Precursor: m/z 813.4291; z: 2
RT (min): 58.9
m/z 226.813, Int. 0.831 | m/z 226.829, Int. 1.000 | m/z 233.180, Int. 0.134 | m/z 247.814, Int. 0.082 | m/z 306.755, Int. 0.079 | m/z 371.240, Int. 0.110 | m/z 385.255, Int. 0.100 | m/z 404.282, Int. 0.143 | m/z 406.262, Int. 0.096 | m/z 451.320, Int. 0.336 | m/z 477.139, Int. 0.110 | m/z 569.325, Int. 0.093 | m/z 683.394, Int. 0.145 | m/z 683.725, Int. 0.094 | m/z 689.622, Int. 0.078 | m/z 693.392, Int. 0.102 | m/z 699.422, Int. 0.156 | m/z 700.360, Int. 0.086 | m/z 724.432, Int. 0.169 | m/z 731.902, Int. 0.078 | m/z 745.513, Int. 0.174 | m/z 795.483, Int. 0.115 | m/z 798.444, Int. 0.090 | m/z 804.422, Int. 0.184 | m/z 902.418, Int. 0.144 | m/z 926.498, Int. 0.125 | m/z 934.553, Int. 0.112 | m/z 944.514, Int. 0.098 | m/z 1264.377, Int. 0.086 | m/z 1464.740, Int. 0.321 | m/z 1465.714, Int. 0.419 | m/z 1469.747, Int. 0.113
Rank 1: [+304.2071]-TYMSDC[+57.0215]LK[+304.2071]
Probability correct: 0.98
Could also be: -
Error: -0.8 ppm
Share of listed intensity explained: 21%
Precursor neutral mass: 1624.844 Da
Order taken from the database: S4-D5, C6-L7
Fragment ions: b1 406.26, y1 451.32, b2 569.33, b3 700.36, y3 724.43, prec-H2O^2 804.42, b5 902.42, y5 926.50

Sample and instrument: The peptides come from proteins digested with trypsin. The mass spectrometer used for acquisition was Orbitrap Fusion Lumos.